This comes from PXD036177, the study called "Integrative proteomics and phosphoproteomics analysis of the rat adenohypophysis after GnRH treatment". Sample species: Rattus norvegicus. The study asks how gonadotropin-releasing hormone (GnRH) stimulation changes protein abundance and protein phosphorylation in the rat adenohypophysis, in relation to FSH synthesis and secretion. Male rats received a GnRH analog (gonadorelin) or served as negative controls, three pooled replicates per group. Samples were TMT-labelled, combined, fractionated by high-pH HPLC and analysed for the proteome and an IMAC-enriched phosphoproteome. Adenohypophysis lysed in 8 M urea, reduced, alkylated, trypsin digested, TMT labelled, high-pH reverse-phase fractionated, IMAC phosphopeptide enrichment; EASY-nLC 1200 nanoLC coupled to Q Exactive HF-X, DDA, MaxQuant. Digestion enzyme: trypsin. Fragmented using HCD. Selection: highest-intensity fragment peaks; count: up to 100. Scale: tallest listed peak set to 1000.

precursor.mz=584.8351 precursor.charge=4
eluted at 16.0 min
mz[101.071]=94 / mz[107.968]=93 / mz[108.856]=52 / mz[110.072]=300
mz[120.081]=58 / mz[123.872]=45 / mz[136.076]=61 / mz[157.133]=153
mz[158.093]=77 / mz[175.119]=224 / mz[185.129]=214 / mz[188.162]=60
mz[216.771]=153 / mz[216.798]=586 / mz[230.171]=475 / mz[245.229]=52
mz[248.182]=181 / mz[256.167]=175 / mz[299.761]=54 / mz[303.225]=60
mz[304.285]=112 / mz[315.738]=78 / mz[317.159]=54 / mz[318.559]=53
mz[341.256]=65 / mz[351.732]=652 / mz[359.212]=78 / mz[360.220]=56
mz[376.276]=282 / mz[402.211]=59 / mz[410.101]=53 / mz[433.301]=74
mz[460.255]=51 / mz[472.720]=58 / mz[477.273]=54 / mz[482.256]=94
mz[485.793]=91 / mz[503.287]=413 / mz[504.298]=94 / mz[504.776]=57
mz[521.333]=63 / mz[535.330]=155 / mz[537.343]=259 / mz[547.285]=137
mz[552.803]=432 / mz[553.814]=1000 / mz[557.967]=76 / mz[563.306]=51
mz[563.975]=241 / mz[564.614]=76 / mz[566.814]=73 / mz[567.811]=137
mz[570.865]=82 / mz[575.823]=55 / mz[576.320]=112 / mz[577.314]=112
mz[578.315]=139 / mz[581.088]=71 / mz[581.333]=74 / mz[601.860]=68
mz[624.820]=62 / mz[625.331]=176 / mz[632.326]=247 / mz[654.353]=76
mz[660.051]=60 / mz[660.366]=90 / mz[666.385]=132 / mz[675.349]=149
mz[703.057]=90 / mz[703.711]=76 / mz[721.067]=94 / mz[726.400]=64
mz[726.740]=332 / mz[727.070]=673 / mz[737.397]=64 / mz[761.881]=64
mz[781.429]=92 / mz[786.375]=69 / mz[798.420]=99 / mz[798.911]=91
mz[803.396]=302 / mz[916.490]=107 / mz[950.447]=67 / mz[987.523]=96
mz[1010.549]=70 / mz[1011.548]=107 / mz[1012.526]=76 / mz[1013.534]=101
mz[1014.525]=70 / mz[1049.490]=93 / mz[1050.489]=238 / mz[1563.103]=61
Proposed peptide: (tmt)-ESSK(tmt)DEEPQK(tmt)DK(tmt)
Match probability: 90%
Alternatives: none
Error: +3.0 ppm | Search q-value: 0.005 | Protein: Microtubule-associated protein 2 (Map2, P15146) | Protein positions: 365-376
Matched peaks: 230.171 [whole tag], 503.287 [b5++], 376.276 [y1], 537.343 [y5++], 632.326 [b7++], 567.811 [b6++], 666.385 [y7++], 101.071 [imm(Q)], 359.212 [b1], 654.353 [b11+++], 601.860 [y6++], 660.051 [y11+++]